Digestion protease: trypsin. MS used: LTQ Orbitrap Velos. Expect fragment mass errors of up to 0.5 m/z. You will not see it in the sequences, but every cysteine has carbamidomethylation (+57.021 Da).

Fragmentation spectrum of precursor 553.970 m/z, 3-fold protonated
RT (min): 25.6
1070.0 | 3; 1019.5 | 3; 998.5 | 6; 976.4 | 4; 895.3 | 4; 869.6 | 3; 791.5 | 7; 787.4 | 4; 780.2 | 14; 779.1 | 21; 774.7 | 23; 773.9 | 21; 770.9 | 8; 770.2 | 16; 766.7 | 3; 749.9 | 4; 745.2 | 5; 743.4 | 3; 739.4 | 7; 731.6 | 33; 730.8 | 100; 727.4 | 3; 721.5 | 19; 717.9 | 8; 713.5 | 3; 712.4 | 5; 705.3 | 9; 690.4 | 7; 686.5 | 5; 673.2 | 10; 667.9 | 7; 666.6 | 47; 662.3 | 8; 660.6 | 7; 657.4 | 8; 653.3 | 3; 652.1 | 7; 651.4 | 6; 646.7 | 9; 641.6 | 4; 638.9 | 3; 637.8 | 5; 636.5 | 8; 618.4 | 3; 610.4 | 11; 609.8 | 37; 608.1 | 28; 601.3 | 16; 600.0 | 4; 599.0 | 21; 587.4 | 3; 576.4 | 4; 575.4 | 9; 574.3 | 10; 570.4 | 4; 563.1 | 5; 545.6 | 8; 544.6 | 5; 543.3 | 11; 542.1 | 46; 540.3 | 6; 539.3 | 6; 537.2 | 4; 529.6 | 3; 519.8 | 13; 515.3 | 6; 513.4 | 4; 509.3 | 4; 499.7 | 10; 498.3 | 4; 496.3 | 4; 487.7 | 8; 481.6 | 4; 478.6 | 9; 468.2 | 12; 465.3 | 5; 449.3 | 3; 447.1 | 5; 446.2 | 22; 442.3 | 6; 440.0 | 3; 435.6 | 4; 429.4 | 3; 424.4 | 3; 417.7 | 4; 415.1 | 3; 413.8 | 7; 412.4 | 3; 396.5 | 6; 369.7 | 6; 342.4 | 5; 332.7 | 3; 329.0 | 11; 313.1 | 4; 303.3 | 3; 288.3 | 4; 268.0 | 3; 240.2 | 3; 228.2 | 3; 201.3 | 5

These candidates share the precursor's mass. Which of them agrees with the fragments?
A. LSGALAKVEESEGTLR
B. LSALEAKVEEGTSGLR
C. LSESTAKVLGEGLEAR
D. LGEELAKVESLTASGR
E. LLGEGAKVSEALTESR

It's A: LSGALAKVEESEGTLR. Matched ions (b and y): 26 for A, 9 for B, 8 for C, 5 for D and 5 for E.

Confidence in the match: firm
Labelled peaks: 446.2: y4, 662.3: y6, 791.5: y7, 1019.5: y9, 574.3: y10²⁺, 609.8: y11²⁺, 666.6: y12²⁺, 730.8: y14²⁺, 773.9: y15²⁺, 329.0: b4, 442.3: b5, 513.4: b6, 869.6: b9, 998.5: b10, 499.7: b10²⁺, 608.1: b12²⁺, 636.5: b13²⁺, 721.5: y14-H2O²⁺, 599.0: b12-H2O²⁺, 447.1: y4 isotope